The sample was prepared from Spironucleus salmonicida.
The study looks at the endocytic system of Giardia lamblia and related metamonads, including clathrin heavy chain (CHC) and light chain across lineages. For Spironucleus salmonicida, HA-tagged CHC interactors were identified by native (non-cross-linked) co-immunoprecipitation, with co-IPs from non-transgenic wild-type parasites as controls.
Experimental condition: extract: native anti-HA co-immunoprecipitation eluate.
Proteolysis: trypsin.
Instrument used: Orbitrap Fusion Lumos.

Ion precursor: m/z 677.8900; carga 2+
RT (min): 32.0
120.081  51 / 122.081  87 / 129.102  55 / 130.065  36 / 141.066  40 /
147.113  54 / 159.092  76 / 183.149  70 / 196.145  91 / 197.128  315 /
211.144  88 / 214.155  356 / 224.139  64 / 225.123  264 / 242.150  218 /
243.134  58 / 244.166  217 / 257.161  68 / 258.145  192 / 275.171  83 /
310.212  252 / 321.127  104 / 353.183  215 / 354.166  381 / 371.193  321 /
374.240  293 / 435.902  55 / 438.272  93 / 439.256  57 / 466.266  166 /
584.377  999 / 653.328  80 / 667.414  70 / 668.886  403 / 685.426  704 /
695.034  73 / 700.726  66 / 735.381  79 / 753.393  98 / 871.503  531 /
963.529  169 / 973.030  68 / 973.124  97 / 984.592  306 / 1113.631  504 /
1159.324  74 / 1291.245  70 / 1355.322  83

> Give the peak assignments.
- y_1 +K, 147.11
- y_2 +Q, 275.17
- y_3 +V, 374.24
- y_5 +PI, 584.38
- y_6 +T, 685.43
- y_7 +W, 871.50
- y_8 +L, 984.59
- y_9 +E, 1113.63
- b_2 +QL, 242.15
- b_3 +E, 371.19
- y_1-H2O, 129.10
- y_2-H2O, 257.16
- y_2-NH3, 258.15
- y_6-H2O, 667.41
- b_2-H2O, 224.14
- b_2-NH3, 225.12
- b_3-H2O, 353.18
- b_3-NH3, 354.17
- b_4-H2O, 466.27
- b_5-NH3, 653.33
- b_6-H2O, 753.39
- b_8-H2O, 963.53
- a_2, 214.16
- p-H2O 2+, 668.89
- int PI-CO, 183.15
- int PI, 211.14
- int LE, 243.13
- int PIV, 310.21
- int PIVQ, 438.27
- imm W, 159.09

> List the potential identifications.
QLELWTPIVQK (99%)

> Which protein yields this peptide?
Dynein heavy chain (SS50377_20700, A0A9P8M0H3), residues 195 to 205 (shared; other genes: 1).

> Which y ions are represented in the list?
y1, y2, y3, y5, y6, y7, y8 and y9.